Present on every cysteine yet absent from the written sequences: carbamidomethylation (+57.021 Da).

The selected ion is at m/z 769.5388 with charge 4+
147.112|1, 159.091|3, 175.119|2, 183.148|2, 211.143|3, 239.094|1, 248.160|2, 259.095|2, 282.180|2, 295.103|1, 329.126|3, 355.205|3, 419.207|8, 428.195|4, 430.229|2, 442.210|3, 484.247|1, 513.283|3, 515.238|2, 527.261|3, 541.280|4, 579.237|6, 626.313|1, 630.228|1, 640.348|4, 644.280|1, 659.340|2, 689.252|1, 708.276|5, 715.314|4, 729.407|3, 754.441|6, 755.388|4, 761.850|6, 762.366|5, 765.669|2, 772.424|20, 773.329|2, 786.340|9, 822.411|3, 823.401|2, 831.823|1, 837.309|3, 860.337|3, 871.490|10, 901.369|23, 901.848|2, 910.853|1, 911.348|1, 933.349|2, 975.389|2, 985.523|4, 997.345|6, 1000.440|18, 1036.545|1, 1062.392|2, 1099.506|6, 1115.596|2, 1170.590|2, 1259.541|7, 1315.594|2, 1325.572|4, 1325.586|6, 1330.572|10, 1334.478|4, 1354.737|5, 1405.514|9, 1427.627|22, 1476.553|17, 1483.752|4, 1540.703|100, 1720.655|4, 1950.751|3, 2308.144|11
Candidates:
#1 HRMDACCCSVGAAWGTEECEECPM[Oxidation]R (confidence 99%)
Calculated monoisotopic mass: 3074.1326 Da; Mass error: -2.1 ppm; Explained intensity: 19%; Bond coverage: 13 of 24; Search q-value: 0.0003; From protein: Fibrillin-1 (FBN1, P35555); Species: Homo sapiens; Observed mass: 3074.126 Da; Residues whose order the peaks leave open: H1-G11, P23-M24
Peak identities: 175.119 is y1 | 419.207 is y3 | 579.237 is y4 | 708.276 is y5 | 837.309 is y6 | 997.345 is y7 | 1334.478 is b11 | 1405.514 is b12 | 1476.553 is b13 | 831.823 is b14++ | 860.337 is b15++ | 910.853 is b16++ | 975.389 is b17++ | 355.205 is y3-CH4SO | 515.238 is y4-CH4SO | 644.280 is y5-CH4SO | 933.349 is y7-CH4SO | 1062.392 is y8-CH4SO | 630.228 is b10-H2O++ | 901.848 is b16-H2O++ | 159.091 is imm. W | 911.348 is b16++ M+1

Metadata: The biological source of the sample is Homo sapiens. The sample: material: kidney glomeruli (laser-microdissected, FFPE biopsy); clinical group: membranous nephropathy. Proteins were digested with trypsin. Acquisition was done on Q Exactive.